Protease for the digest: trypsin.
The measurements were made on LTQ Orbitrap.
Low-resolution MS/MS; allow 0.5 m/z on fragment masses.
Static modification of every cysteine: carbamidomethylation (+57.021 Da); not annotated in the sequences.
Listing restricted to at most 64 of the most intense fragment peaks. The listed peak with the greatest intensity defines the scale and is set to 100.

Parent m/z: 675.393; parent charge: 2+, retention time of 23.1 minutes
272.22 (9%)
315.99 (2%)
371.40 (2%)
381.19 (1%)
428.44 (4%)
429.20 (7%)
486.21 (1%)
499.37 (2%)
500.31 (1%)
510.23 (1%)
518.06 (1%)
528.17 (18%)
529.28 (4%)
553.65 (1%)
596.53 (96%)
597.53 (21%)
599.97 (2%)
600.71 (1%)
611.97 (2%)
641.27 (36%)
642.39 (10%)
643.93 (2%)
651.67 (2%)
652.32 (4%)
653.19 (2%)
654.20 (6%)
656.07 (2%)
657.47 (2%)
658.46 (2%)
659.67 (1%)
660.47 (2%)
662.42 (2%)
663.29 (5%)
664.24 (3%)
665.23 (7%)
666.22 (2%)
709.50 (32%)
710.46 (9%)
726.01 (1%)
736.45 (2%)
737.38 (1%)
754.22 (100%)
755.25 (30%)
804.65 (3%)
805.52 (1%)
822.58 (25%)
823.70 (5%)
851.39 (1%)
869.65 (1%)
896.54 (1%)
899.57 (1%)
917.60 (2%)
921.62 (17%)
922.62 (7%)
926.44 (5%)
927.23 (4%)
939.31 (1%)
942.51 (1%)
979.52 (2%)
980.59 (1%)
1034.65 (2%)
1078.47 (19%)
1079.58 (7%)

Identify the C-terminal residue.
Arginine (R)

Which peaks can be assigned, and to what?
y2: 272.22
y3: 371.40
y4: 428.44
y5: 499.37
y6: 596.53
y7: 709.50
y8: 822.58
y9: 921.62
y10: 1034.65
b3: 315.99
b4: 429.20
b5: 528.17
b6: 641.27
b7: 754.22
b10: 979.52
b11: 1078.47
b5 isotope: 529.28
y6 isotope: 597.53
b6 isotope: 642.39
y7 isotope: 710.46
b7 isotope: 755.25
y8 isotope: 823.70
b10 isotope: 980.59
b11 isotope: 1079.58

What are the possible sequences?
- DAEIVLIPAGVPR, high

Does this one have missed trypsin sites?
No site was missed.

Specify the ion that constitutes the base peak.
The annotation at m/z 754.22 is b7, which stands for the first 7 residues (DAEIVLI), charge 1+.

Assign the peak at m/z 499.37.
The signal at m/z 499.37 is annotated y5: the last 5 residues (AGVPR), charge 1+.

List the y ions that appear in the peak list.
y2, y3, y4, y5, y6, y7, y8, y9 and y10.